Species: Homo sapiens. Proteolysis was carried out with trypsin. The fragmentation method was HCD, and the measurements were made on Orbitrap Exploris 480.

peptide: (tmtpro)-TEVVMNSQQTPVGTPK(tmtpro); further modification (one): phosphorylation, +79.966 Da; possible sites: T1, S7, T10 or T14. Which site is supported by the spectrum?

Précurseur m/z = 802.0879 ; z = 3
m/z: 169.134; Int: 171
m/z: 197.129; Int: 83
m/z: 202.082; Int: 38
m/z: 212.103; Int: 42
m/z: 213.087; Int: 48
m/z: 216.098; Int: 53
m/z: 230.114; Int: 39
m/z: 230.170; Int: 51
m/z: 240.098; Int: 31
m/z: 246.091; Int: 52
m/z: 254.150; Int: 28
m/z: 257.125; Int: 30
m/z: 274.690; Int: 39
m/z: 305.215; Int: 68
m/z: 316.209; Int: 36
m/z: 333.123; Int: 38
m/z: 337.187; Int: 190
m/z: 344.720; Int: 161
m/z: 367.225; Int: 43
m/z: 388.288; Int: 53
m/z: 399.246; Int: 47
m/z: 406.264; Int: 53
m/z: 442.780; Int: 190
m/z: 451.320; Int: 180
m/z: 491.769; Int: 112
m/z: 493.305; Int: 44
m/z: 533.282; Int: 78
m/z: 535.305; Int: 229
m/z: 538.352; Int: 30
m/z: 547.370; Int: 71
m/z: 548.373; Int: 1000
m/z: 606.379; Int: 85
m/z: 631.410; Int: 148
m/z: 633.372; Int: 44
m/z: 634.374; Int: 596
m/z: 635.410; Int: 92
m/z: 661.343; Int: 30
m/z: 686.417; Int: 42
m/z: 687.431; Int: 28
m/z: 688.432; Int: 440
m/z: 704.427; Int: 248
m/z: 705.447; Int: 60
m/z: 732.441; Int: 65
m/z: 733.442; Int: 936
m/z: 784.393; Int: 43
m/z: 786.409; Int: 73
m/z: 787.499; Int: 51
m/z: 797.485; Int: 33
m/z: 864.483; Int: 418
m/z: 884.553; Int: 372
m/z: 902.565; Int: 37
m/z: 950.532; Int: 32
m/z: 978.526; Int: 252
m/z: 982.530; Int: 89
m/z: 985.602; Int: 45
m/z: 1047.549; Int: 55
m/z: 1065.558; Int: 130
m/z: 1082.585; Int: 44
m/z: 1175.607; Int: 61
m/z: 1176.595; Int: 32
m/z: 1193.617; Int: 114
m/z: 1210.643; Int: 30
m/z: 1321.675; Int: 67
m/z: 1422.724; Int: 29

Looking at y(6)^2+ at 491.769, y(4) at 786.409 and y(6) at 982.530, the match is with T14, not with T10. Take y(6)^2+ at 491.769, b(7) at 1065.558 and b(8) at 1193.617: this evidence fits T14 and not S7. The site that agrees with b(3) at 634.374, b(4) at 733.442 and b(5) at 864.483 is T14 and not T1. The modification is on T14: (tmtpro)-TEVVMNSQQTPVGT(ph)PK(tmtpro).

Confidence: 99%
Peaks accounted for:
mz,ion
548.373,y(2)
733.442,b(4)
634.374,b(3)
688.432,y(4)-98
864.483,b(5)
884.553,y(6)-98
978.526,b(6)
535.305,b(2)
442.780,y(6)-98^2+
451.320,y(1)
169.134,internal PV-28
344.720,y(4)-98^2+
631.410,y(3)-98
1065.558,b(7)
1193.617,b(8)
491.769,y(6)^2+
982.530,y(6)
606.379,a(3)
197.129,internal PV
533.282,y(7)-18^2+
786.409,y(4)
305.215,cleaved tag
1321.675,b(9)
1175.607,b(8)-18
705.447,a(4)
1047.549,b(7)-18
216.098,internal SQ
406.264,b(1)
246.091,internal MN
787.499,y(5)-98
985.602,y(7)-98
493.305,y(7)-98^2+
212.103,internal QT-18
274.690,y(2)^2+
230.114,internal QT
202.082,internal NS
333.123,internal MNS
316.209,y(3)-98^2+
950.532,a(6)
1176.595,b(8)-17
661.343,y(9)-18^2+
257.125,internal QQ
1422.724,b(10)
254.150,internal PVG